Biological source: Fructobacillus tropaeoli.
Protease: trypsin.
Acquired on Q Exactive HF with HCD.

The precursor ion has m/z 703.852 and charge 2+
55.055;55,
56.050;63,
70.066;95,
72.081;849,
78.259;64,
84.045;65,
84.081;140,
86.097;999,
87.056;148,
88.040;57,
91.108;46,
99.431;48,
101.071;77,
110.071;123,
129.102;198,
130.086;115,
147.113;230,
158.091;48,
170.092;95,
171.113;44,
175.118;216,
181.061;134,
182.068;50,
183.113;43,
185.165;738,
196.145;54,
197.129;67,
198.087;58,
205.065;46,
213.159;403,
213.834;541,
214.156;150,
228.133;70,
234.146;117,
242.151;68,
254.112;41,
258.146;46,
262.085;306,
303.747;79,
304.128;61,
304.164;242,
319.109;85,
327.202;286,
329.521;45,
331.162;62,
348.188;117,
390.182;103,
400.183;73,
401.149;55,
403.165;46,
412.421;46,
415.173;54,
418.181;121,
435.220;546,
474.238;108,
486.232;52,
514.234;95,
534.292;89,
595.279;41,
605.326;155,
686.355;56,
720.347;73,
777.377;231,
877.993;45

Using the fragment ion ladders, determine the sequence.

With m/z 703.852 and charge 2+, the precursor has a neutral mass of 1405.689 Da.

Here is the y series, read from the C-terminus and starting from water plus a proton (19.018):
y1 147.113: +128.095 = K
y2 234.146: +87.033 = S
y3 348.188: +114.042 = N
y4 435.220: +87.032 = S
y5 534.292: +99.072 = V
y6 605.326: +71.034 = A
y7 720.347: +115.021 = D
y8 777.377: +57.030 = G
From the last y ion to the whole peptide (MH+): 629.32 = a stretch that the mass alone does not identify

Beginning at a proton (1.007), read the b ions from the N-terminus:
b2 213.159: +212.152 = possibly L/I + V (order not shown)
b3 327.202: +114.043 = N
b4 474.238: +147.036 = M(+15.99)

From b 474.238, y 777.377 and the neutral mass: 156.09 = possibly R, or G + V (order not shown)

From these steps alone: (212.152 Da)NM(ox)(156.09 Da)GDAVSNSK.

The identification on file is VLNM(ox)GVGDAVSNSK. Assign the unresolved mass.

VL weighs 212.152, for the gap of 212.152.
GV weighs 156.090, for the gap of 156.09.
Peptide mass: 1405.687 Da (calculated).

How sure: almost certain, 99%
Explained peaks: imm(V) at 72.081 | imm(K-NH3) at 84.081 | imm(L/I) at 86.097 | imm(N) at 87.056 | imm(D) at 88.040 | y1-H2O+ at 129.102 | y1-NH3+ at 130.086 | y1+ at 147.113 | int(AV) at 171.113 | a2+ at 185.165 | int(M(ox)G) at 205.065 | b2+ at 213.159 | int(LN) at 228.133 | y2+ at 234.146 | int(AVS) at 258.146 | int(NM(ox)) at 262.085 | int(NM(ox)G) at 319.109 | b3+ at 327.202 | y3-NH3+ at 331.162 | y3+ at 348.188 | y4+ at 435.220 | b4+ at 474.238 | b5-NH3+ at 514.234 | y5+ at 534.292 | y6+ at 605.326 | y7+ at 720.347 | y8+ at 777.377